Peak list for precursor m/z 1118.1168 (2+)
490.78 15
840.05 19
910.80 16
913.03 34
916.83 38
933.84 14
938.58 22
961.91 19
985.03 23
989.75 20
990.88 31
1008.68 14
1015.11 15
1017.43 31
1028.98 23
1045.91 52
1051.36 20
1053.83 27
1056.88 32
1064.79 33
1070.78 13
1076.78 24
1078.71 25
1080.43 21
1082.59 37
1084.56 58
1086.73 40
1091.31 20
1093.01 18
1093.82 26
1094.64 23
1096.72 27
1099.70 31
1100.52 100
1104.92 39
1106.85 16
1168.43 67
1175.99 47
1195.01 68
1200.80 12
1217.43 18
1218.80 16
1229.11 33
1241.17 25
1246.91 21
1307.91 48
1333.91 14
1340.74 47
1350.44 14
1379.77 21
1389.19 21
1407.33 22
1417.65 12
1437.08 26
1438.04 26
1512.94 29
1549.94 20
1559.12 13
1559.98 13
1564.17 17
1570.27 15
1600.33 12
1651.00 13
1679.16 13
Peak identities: 916.83 -> y10; 1104.92 -> y12 +ST; 1175.99 -> y13 +A; 1246.91 -> y14 +A; 1564.17 -> y17 +FGL; 989.75 -> b10; 1218.80 -> b13 +AAS; 1200.80 -> b13-H2O; 1559.12 -> b17-H2O; 961.91 -> a10; 1559.98 -> b17-H2O isotope
Candidates, best first:
1. AEVSTIAFGLAASTASVILAGGTK | 0.90
Precursor mass error: +1.4 ppm | Share of listed intensity explained: 15% | Source protein: ATP-dependent Clp protease proteolytic subunit (SELMODRAFT_233821, D8SEU7) | Protein positions: 66-89 | Species: Selaginella moellendorffii | Order not shown by the fragments: A1-A7, F8-L10, A15-K24

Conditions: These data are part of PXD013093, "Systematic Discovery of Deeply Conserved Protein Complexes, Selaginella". Taxonomy: Selaginella moellendorffii. Conditions of this sample: run type: fraction series; material: green tissue; extract: native protein extract, size exclusion chromatography; fraction: SEC fraction 40. For digestion, trypsin was used. Run on Orbitrap Fusion Lumos. Fragment masses are of low resolution, good to about 0.5 m/z.